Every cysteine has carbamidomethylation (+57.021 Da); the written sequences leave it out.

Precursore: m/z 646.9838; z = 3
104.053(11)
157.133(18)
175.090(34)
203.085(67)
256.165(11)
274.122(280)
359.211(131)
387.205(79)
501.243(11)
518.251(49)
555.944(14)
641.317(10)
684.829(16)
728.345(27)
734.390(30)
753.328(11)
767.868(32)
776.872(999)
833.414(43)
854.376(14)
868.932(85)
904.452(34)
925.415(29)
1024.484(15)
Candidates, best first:
1. MAAIPSSGSLVATHDYYR	confident
Mods: none | Theoretical neutral mass: 1937.9305 Da | Mass error: -0.5 ppm | Intensity explained: 95% | Neutral mass: 1937.930 Da
Assigned peaks: 104.053 is M immonium, 175.090 is a(2)+, 203.085 is b(2)+, 256.165 is int AAI, 274.122 is b(3)+, 359.211 is a(4)+, 387.205 is b(4)+, 501.243 is y(3)+, 555.944 is y(15)+++, 641.317 is y(11)++, 684.829 is y(12)++, 728.345 is y(13)++, 753.328 is y(5)+, 767.868 is y(14)-H2O++, 776.872 is y(14)++, 833.414 is y(15)++, 854.376 is y(6)+, 868.932 is y(16)++, 904.452 is y(17)++, 925.415 is y(7)+, 1024.484 is y(8)+

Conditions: Recorded for this sample: run type: standard. Method used for fragmentation: HCD. Material: synthetic peptides.